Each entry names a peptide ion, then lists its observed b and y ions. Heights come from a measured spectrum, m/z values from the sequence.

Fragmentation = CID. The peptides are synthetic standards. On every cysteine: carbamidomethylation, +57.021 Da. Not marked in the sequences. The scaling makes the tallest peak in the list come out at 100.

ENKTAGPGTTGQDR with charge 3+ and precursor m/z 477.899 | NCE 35
288.6404 50 y5(2+)
339.1643 25 y6(2+)
416.2014 75 y8(2+)
418.2045 50 y3
444.7121 75 y9(2+)
576.2736 100 y5
594.8020 50 y12(2+)
651.8235 50 y13(2+)

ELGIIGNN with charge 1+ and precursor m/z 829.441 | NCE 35
243.1339 2 b2
247.1037 3 y2
300.1554 6 b3
304.1252 8 y3
413.2395 33 b4
417.2092 100 y4
526.3235 67 b5
530.2933 10 y5
583.3450 19 b6
587.3148 37 y6
697.3879 19 b7
700.3988 2 y7

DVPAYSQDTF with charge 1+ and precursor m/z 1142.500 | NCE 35
510.2195 1 y4
546.2559 3 b5
597.2515 4 y5
633.2878 2 b6
760.3148 8 y6
761.3464 4 b7
876.3734 5 b8
928.4047 100 y8
977.4211 27 b9

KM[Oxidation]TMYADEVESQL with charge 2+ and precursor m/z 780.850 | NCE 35
260.1605 6 y2
347.1925 12 y3
476.2351 11 y4
493.7015 3 b8(2+)
508.2258 6 b4
543.2357 9 b9(2+)
575.3035 12 y5
607.7570 24 b10(2+)
651.2731 28 b11(2+)
671.2891 16 b5
704.3461 6 y6
715.3023 100 b12(2+)
742.3262 21 b6
819.3730 10 y7
857.3532 12 b7
890.4102 5 y8
986.3958 27 b8
1053.4735 6 y9
1085.4642 70 b9
1214.5068 63 b10
1301.5388 32 b11
1429.5974 1 b12